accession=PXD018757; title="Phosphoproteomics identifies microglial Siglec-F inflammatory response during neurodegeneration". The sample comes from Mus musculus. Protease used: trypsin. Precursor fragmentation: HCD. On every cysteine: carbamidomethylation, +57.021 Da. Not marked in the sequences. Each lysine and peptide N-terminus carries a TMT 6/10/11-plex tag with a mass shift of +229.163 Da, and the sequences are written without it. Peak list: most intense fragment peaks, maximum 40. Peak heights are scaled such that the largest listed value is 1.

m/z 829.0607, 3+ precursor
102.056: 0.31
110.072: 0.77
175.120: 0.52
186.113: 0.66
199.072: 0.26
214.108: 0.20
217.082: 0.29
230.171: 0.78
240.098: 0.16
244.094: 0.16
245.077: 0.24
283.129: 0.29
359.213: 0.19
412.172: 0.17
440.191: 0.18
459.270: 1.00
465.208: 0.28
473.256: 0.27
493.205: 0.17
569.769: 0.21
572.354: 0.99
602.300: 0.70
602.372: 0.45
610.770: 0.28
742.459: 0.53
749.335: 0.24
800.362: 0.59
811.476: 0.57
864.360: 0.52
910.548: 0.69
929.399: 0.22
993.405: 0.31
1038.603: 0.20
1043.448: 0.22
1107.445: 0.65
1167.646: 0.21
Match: ENEM[Oxidation]DENLEQVS[Phospho]GIIGNLR (secure, 99%)
Molecular formula: C96[13C]4H167N27[15N]O41PS
Monoisotopic mass: 2484.1406 Da
Mass error: +7.9 ppm
Share of listed intensity explained: 70%
Order not fixed by the main ion series: L8-S12, G13-I14, G16-L18
Fragment ions:
* 102.06 = E immonium
* 175.12 = y1
* 217.08 = internal-DE-CO
* 230.17 = intact tag
* 244.09 = internal-NE
* 245.08 = internal-DE
* 359.21 = b1
* 459.27 = y4
* 473.26 = b2
* 572.35 = y5
* 602.30 = b3
* 742.46 = y7
* 749.34 = b4
* 800.36 = b5-CH4SO
* 811.48 = y8-H3PO4
* 864.36 = b5
* 910.55 = y9-H3PO4
* 993.41 = b6
* 1038.60 = y10-H3PO4
* 1043.45 = b7-CH4SO
* 1107.45 = b7
* 1167.65 = y11-H3PO4